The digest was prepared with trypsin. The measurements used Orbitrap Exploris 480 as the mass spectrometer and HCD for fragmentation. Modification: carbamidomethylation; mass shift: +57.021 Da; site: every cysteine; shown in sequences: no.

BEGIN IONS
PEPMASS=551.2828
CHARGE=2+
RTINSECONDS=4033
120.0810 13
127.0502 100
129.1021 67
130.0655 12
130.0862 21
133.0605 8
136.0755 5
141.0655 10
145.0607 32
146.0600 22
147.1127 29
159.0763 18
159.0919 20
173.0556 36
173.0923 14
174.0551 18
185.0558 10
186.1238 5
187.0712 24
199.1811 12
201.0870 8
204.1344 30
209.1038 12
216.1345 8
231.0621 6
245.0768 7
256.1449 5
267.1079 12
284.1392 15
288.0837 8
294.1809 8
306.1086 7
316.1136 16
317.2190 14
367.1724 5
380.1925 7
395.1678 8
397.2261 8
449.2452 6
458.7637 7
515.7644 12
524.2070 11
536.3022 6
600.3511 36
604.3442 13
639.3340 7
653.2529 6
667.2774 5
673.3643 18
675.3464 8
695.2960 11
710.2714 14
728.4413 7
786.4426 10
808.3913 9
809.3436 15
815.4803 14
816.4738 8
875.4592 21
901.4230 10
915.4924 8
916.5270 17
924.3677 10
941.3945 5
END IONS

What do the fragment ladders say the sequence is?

Neutral precursor mass: 1100.551 Da, from m/z 551.2828 at charge 2+.

The y-ion series, read from the C-terminus, with a start of 19.018 (water plus a proton):
y1 147.1127: +128.0949 = K
y2 294.1809: +147.0682 = F
y4 536.3022: +242.1213 = a gap consistent with E + L/I, or K + N, or N + Q
y5 673.3643: +137.0621 = H
y6 786.4426: +113.0783 = L/I
y7 915.4924: +129.0498 = E
Taking the last y ion from MH+ leaves 186.07 = a gap consistent with W, or A + D, or E + G

b series, N-terminal residue first, counted from a proton (1.007):
b 187.0712: +186.0639 = a gap consistent with W, or A + D, or E + G
b 316.1136: +129.0424 = E
b 695.2960: +379.1824 = an unread stretch
b 808.3913: +113.0953 = L/I
From the last b ion up to MH+ less water: 275.16 = a gap consistent with F + K

b 695.2960 plus y 536.3022 differs from the neutral mass plus two protons by 129.03 = E

Reading, N- to C-terminus: [186.0639 Da]ELHELFK (unresolved stretches are given as masses). Mass does not tell L from I, so L stands for either.

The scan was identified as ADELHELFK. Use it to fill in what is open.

AD weighs 186.064, for the gap of 186.0639.
Its calculated mass is 1100.550 Da, and the precursor gives 1100.551.

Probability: 0.99
Ions assigned: y1 +K at 147.1127 | y2 +F at 294.1809 | y4 +EL at 536.3022 | y5 +H at 673.3643 | y6 +L at 786.4426 | y7 +E at 915.4924 | y8²⁺ +D at 515.7644 | b2 +AD at 187.0712 | b3 +E at 316.1136 | b6 +LHE at 695.2960 | b7 +L at 808.3913 | y1-H2O at 129.1021 | y1-NH3 at 130.0862 | y7-H2O²⁺ at 449.2452 | a2 at 159.0763 | int ELH at 380.1925 | imm(F) at 120.0810